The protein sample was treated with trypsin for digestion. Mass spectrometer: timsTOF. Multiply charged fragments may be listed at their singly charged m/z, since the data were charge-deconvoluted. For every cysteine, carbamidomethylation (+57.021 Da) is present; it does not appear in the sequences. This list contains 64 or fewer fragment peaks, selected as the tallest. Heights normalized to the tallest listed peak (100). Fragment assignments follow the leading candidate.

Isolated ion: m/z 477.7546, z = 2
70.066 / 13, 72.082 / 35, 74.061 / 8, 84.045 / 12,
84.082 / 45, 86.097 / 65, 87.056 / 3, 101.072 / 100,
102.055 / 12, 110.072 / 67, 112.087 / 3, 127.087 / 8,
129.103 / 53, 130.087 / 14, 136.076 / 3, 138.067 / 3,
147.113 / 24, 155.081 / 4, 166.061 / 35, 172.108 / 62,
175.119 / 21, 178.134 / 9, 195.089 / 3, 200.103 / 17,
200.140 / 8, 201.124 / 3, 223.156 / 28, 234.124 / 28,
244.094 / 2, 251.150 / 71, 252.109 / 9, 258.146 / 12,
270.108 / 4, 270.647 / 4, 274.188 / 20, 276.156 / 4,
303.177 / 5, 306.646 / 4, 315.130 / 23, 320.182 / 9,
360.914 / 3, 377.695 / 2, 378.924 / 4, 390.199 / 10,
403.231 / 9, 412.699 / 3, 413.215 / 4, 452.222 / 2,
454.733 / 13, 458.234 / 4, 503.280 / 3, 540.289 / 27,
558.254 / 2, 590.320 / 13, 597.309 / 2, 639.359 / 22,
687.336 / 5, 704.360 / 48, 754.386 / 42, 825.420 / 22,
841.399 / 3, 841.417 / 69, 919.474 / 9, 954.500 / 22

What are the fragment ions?
y1 +K 147.113
y2 +E 276.156
y3 +N 390.199
y4 +L 503.280
y5 +S 590.320
y6 +N 704.360
y7 +H 841.417
b2 +LH 251.150
b4 +NS 452.222
y1-H2O 129.103
y1-NH3 130.087
y2-H2O 258.146
y6-NH3 687.336
y7-NH3^2 412.699
a2 223.156
p 954.500
imm. E-H2O 84.045
imm. K-NH3 84.082
imm. L/I 86.097
imm. N 87.056
imm. E 102.055
imm. H 110.072

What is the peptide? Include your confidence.
LHNSLNEK, probability 0.99

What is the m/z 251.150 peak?
Peak m/z 251.150 -> b2: the first 2 residues (LH), charge 1+.